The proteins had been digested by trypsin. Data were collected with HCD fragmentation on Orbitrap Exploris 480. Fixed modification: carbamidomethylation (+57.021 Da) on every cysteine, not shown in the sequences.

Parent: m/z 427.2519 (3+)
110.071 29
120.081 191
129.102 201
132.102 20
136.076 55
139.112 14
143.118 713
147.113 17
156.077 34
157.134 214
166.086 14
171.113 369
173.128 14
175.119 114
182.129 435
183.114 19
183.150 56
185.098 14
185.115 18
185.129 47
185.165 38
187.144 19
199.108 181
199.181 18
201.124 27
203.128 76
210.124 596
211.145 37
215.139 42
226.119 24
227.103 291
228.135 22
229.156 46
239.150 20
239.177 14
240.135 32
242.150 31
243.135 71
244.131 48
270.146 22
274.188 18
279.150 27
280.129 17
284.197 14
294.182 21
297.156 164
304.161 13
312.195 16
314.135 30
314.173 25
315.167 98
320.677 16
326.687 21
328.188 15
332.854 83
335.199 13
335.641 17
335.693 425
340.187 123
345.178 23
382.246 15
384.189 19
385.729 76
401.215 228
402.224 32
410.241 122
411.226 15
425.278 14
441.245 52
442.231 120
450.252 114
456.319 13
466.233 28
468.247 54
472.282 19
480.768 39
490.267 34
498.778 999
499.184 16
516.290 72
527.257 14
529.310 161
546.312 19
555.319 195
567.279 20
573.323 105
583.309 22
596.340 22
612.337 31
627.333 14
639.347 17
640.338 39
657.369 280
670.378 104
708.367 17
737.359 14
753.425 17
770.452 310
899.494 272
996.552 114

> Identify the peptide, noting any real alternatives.
AVLPEIQKPER
Confidence: very high

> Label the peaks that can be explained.
175.119 is y1; 304.161 is y2; 401.215 is y3; 529.310 is y4; 657.369 is y5; 770.452 is y6; 385.729 is y6^2; 899.494 is y7; 450.252 is y7^2; 996.552 is y8; 498.778 is y8^2; 332.854 is y8^3; 555.319 is y9^2; 171.113 is b2; 284.197 is b3; 384.189 is y3-17; 640.338 is y5-17; 320.677 is y5-17^2; 753.425 is y6-17; 441.245 is y7-18^2; 490.267 is y8-17^2; 546.312 is y9-18^2; 596.340 is y10-17^2; 143.118 is a2; 183.150 is internal LP-28; 199.108 is internal PE-28; 211.145 is internal LP; 215.139 is internal EI-28; 227.103 is internal PE; 242.150 is internal IQ; 243.135 is internal EI; 340.187 is internal LPE; 468.247 is internal PEIQ